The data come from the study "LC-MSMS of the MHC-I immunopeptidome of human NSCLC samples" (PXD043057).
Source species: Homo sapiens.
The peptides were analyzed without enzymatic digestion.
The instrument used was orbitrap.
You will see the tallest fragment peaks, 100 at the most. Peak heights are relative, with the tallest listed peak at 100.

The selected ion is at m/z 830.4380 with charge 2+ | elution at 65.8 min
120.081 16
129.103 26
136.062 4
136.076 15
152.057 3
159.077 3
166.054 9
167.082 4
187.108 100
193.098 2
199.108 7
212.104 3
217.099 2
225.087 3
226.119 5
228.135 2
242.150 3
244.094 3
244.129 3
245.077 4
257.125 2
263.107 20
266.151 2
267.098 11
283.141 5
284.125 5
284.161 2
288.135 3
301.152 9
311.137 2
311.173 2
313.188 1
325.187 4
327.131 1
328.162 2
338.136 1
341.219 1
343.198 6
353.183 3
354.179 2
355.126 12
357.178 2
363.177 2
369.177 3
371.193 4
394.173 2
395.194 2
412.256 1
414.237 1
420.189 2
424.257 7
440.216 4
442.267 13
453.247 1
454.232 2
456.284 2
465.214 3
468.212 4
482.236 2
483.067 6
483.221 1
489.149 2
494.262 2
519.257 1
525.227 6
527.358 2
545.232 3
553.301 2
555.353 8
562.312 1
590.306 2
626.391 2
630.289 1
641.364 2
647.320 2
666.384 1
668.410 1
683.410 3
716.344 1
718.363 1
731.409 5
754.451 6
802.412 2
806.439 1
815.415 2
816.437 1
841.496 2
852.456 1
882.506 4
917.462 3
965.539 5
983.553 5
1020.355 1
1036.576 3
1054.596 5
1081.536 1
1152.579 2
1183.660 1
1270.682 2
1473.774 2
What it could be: {"VDKVIQAQTAFSANPA": "confident"}
Theoretical neutral mass: 1658.8628 Da; Error: -0.8 ppm; Protein's organism: Homo sapiens; Measured neutral mass: 1658.861 Da; Residues whose order the peaks leave open: V1-K3, F11-A13, P15-A16
Identified fragments:
187.108: y2
120.081: F immonium
442.267: b4
301.152: y3
555.353: b5
424.257: b4-H2O
343.198: b3
754.451: b7
983.553: b9
1054.596: b10
284.125: y3-NH3
283.141: y3-H2O
965.539: b9-H2O
882.506: b8
325.187: b3-H2O
212.104: internal-NP
242.150: internal-IQ
159.077: internal-SA
244.129: internal-DK
683.410: b6
1036.576: b10-H2O
1473.774: b14
456.284: internal-DKVI
328.162: internal-QAQ
420.189: internal-FSAN
527.358: a5
354.179: y4-H2O
1270.682: b12-H2O
341.219: internal-VIQ
1183.660: b11-H2O
412.256: internal-VIQA
313.188: internal-IQA
666.384: b6-NH3